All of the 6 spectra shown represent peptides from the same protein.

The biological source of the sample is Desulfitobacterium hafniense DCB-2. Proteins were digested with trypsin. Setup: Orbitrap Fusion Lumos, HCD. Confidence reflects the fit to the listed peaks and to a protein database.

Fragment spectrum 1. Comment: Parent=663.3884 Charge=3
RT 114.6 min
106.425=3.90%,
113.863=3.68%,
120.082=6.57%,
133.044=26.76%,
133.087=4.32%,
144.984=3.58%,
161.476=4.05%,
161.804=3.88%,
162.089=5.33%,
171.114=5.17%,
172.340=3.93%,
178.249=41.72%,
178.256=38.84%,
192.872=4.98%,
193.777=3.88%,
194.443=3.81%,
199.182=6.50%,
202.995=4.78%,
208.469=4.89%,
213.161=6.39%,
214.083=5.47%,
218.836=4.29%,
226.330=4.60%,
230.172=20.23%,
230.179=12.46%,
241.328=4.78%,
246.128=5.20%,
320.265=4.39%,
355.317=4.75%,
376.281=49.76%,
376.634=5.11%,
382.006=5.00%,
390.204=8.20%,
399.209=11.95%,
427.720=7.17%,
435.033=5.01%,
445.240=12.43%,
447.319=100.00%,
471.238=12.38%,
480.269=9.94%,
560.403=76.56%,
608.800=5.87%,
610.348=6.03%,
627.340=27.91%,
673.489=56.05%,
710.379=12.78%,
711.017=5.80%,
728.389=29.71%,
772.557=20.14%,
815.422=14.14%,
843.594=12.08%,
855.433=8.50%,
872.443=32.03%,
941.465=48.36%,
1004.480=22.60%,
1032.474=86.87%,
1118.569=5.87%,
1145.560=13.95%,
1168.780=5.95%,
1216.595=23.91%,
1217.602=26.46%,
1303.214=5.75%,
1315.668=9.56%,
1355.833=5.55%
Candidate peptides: {"(+229.16)-SYFTSGC(+57.02)IAVILAK(+229.16)": "99%"}
Identified fragments: 376.281 y1, 447.319 y2, 560.403 y3, 673.489 y4, 772.557 y5, 843.594 y6, 480.269 b2, 627.340 b3, 728.389 b4, 815.422 b5, 872.443 b6, 1032.474 b7, 1145.560 b8, 1216.595 b9, 1315.668 b10, 710.379 b4-H2O, 1004.480 a7, 171.114 int. AV, 213.161 int. VI, 120.082 imm F, 133.044 imm C(cam), 230.172 tag ion, 1217.602 b9 iso1

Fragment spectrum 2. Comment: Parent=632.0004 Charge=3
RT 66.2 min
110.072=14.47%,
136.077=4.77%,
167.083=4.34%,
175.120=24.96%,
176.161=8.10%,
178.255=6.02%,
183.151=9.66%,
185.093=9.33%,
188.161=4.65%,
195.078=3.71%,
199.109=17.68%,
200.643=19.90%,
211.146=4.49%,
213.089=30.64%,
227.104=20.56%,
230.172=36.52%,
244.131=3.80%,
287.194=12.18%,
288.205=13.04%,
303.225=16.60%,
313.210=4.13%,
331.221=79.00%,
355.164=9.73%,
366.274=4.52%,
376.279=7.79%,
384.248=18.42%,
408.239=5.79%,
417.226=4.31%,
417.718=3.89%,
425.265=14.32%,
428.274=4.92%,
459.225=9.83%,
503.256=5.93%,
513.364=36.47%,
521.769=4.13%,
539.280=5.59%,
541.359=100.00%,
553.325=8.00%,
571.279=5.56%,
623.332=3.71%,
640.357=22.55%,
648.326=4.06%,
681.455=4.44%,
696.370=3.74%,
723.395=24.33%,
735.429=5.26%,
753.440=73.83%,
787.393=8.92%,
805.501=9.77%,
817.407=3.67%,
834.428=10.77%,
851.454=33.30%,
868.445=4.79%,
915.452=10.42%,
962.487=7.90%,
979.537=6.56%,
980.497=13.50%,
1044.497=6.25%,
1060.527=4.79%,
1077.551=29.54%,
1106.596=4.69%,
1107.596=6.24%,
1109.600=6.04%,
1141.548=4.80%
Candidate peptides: {"(+229.16)-TPIPDPEQM(+15.99)SQHIR": "99%"}
Identified fragments: 175.120 y1, 288.205 y2, 425.265 y3, 553.325 y4, 640.357 y5, 787.393 y6, 915.452 y7, 1044.497 y8, 1141.548 y9, 571.279 y9 2+, 331.221 b1, 428.274 b2, 541.359 b3, 753.440 b5, 979.537 b7, 1107.596 b8, 408.239 y3-NH3, 623.332 y5-NH3, 723.395 y6-CH4SO, 851.454 y7-CH4SO, 980.497 y8-CH4SO, 1077.551 y9-CH4SO, 539.280 y9-CH4SO 2+, 735.429 b5-H2O, 303.225 a1, 513.364 a3, 183.151 int. PI-CO, 185.093 int. PD-CO, 199.109 int. PE-CO, 211.146 int. PI, 213.089 int. PD, 227.104 int. PE, 355.164 int. PEQ, 110.072 imm H, 230.172 tag ion

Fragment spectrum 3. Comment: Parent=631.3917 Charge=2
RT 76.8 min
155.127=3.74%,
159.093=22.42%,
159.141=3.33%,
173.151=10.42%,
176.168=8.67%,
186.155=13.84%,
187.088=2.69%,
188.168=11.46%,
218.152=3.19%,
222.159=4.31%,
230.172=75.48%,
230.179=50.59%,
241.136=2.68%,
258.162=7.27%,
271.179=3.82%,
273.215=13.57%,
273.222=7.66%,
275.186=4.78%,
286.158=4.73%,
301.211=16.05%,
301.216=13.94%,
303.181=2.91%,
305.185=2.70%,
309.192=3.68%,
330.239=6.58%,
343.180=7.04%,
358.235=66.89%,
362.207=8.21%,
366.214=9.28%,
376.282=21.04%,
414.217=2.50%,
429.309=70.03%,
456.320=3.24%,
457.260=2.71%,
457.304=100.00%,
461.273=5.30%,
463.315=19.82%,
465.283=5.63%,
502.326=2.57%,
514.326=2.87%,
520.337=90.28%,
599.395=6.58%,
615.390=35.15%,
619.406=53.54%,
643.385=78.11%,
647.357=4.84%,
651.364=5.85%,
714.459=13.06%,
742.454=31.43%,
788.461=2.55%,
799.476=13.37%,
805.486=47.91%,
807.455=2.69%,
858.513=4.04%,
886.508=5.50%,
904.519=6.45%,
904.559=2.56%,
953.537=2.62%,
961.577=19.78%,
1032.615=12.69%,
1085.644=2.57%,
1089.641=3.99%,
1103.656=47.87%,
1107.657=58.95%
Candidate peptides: {"(+229.16)-AGVWVGSK(+229.16)": "99%"}
Identified fragments: 376.282 y1, 463.315 y2, 520.337 y3, 619.406 y4, 805.486 y5, 904.559 y6, 961.577 y7, 301.211 b1, 358.235 b2, 457.304 b3, 643.385 b4, 742.454 b5, 799.476 b6, 886.508 b7, 502.326 y3-H2O, 788.461 y5-NH3, 273.215 a1, 330.239 a2, 429.309 a3, 615.390 a4, 714.459 a5, 858.513 a7, 258.162 int. VW-CO, 286.158 int. VW, 343.180 int. GVW, 159.093 imm W, 230.172 tag ion

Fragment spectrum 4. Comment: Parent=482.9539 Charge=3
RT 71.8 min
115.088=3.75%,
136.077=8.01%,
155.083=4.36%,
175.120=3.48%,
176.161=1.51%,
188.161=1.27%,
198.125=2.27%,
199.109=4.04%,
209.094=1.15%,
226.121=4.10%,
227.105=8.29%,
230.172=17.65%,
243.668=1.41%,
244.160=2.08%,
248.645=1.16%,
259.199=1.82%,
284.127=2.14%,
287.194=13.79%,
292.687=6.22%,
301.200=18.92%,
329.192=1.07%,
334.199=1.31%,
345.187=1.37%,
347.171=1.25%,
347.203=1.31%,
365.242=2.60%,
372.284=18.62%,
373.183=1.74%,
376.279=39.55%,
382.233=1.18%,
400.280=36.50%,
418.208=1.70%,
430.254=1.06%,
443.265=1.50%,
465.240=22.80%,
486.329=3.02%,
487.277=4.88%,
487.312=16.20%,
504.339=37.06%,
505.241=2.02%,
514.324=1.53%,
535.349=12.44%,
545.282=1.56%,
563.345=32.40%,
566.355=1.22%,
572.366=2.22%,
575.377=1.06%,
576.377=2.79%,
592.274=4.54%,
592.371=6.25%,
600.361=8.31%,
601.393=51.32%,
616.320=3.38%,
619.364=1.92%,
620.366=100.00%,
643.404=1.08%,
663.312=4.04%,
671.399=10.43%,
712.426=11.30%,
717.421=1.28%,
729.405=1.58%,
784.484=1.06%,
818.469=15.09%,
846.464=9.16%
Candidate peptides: {"(+229.16)-GLYGPEPQK(+229.16)": "99%"}
Identified fragments: 376.279 y1, 504.339 y2, 601.393 y3, 301.200 y3 2+, 287.194 b1, 400.280 b2, 563.345 b3, 620.366 b4, 717.421 b5, 846.464 b6, 486.329 y2-H2O, 487.312 y2-NH3, 244.160 y2-NH3 2+, 292.687 y3-NH3 2+, 712.426 y4-H2O, 259.199 a1, 372.284 a2, 535.349 a3, 592.371 a4, 818.469 a6, 155.083 int. GP, 198.125 int. PQ-CO, 199.109 int. PE-CO, 209.094 int. PE-H2O, 226.121 int. PQ, 227.105 int. PE, 284.127 int. GPE, 136.077 imm Y, 230.172 tag ion

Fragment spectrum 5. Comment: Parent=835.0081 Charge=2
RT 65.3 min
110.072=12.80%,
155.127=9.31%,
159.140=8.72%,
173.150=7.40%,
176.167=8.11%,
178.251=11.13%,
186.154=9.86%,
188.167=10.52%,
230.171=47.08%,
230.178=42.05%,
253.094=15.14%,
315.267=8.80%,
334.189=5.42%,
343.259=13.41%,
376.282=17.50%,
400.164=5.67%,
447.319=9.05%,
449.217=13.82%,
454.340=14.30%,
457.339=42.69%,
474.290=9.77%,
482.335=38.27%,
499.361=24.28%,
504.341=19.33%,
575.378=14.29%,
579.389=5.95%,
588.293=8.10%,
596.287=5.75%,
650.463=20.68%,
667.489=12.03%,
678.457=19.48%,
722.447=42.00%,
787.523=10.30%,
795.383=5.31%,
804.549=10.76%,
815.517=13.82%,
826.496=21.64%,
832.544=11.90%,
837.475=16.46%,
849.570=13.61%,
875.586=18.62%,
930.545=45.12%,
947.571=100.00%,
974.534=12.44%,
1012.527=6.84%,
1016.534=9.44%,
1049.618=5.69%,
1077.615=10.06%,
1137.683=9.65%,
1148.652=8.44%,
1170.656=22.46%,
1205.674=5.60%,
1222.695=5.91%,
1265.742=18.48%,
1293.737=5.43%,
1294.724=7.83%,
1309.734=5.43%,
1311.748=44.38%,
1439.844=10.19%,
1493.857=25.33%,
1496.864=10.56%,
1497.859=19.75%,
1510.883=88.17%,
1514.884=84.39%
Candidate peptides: {"(+229.16)-LRPVHDFAGAK(+229.16)": "99%"}
Identified fragments: 376.282 y1, 447.319 y2, 504.341 y3, 575.378 y4, 722.447 y5, 837.475 y6, 974.534 y7, 1170.656 y9, 343.259 b1, 499.361 b2, 832.544 b5, 947.571 b6, 474.290 b6 2+, 1222.695 b9, 1293.737 b10, 1309.734 y10-NH3, 482.335 b2-NH3, 579.389 b3-NH3, 678.457 b4-NH3, 815.517 b5-NH3, 930.545 b6-NH3, 1077.615 b7-NH3, 1148.652 b8-NH3, 1205.674 b9-NH3, 315.267 a1, 804.549 a5, 1265.742 a10, 826.496 prec-NH3 2+, 253.094 int. HD, 334.189 int. PVH, 400.164 int. HDF, 449.217 int. PVHD, 596.287 int. PVHDF, 110.072 imm H, 230.171 tag ion

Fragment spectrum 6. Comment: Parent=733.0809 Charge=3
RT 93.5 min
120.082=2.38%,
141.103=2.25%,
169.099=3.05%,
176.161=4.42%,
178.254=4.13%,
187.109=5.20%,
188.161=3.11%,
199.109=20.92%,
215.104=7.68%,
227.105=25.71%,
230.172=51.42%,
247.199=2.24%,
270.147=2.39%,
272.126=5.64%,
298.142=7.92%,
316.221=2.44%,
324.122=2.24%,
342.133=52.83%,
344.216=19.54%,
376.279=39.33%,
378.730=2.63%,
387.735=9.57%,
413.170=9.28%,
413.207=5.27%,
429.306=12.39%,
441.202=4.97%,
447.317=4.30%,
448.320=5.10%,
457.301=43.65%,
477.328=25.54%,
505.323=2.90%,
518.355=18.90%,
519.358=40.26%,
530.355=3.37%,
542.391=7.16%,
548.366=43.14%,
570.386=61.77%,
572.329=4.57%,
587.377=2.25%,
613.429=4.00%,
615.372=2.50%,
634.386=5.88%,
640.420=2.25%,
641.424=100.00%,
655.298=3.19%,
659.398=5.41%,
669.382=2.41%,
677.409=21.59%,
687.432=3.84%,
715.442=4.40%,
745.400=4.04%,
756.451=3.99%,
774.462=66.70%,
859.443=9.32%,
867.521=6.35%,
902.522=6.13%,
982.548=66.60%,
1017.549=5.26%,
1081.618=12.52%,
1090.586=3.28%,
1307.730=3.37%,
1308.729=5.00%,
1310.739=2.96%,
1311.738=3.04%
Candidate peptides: {"(+229.16)-NLIAPEDVVDGAPEATK(+229.16)": "99%"}
Identified fragments: 376.279 y1, 477.328 y2, 548.366 y3, 677.409 y4, 774.462 y5, 387.735 y5 2+, 902.522 y7, 1017.549 y8, 344.216 b1, 457.301 b2, 570.386 b3, 641.424 b4, 867.521 b6, 982.548 b7, 1081.618 b8, 530.355 y3-H2O, 659.398 y4-H2O, 756.451 y5-H2O, 378.730 y5-H2O 2+, 316.221 a1, 429.306 a2, 542.391 a3, 613.429 a4, 141.103 int. AP-CO, 169.099 int. AP, 187.109 int. DV-CO, 199.109 int. PE-CO, 215.104 int. DV, 227.105 int. PE, 272.126 int. VDG, 298.142 int. APE, 324.122 int. PED-H2O, 342.133 int. PED, 413.170 int. APED, 441.202 int. PEDV, 655.298 int. PEDVVD, 230.172 tag ion

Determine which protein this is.
3-chloro-4-hydroxyphenylacetate reductive dehalogenase (cprA, P81594).

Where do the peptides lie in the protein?
LRPVHDFAGAK (59-69), GLYGPEPQK (105-113), NLIAPEDVVDGAPEATK (133-149), TPIPDPEQMSQHIR (150-163), SYFTSGCIAVILAK (243-256), AGVWVGSK (400-407).

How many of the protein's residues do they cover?
Residues covered: 73; residues in the protein: 445; coverage: 16%.